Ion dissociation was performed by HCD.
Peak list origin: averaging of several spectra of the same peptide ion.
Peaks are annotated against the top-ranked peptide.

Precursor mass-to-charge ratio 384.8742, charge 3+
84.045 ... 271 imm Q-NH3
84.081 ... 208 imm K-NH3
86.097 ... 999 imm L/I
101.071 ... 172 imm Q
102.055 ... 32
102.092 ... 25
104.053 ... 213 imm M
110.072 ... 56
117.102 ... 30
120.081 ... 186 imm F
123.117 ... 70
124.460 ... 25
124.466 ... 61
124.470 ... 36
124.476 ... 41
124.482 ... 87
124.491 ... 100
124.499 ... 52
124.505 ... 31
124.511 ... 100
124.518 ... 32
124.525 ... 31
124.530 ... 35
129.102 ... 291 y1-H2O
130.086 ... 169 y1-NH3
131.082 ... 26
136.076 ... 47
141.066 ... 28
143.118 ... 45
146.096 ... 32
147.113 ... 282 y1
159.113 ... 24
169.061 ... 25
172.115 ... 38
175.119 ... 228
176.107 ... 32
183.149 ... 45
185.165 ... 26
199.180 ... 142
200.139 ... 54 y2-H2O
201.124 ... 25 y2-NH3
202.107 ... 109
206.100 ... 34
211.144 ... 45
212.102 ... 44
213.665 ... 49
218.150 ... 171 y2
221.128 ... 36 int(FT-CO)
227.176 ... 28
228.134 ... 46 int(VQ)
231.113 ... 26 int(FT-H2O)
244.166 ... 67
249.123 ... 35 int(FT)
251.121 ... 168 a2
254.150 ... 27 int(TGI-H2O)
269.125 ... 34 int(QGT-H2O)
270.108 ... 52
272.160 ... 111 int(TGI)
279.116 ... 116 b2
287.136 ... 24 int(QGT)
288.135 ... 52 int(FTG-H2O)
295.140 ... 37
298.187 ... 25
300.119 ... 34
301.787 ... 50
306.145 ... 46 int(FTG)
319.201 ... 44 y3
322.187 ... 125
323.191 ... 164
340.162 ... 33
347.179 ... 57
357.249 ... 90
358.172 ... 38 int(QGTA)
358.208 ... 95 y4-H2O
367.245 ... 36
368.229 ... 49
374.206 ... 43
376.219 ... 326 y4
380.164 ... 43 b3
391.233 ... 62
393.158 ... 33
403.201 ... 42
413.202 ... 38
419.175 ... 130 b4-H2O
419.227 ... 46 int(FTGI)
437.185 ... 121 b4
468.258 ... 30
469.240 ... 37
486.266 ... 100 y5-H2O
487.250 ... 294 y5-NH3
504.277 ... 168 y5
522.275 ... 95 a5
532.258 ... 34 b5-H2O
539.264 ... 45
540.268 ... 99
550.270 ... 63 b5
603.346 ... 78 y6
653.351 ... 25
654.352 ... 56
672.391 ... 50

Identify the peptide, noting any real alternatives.
MFTGIVQGTAK
Est. probability: 0.99

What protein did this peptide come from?
Riboflavin synthase (ribC, P0AFU8), residues 1 to 11.

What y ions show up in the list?
y1, y2, y3, y4, y5 and y6.

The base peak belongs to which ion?
Identity of m/z 86.097: imm L/I - the immonium ion of leucine or isoleucine.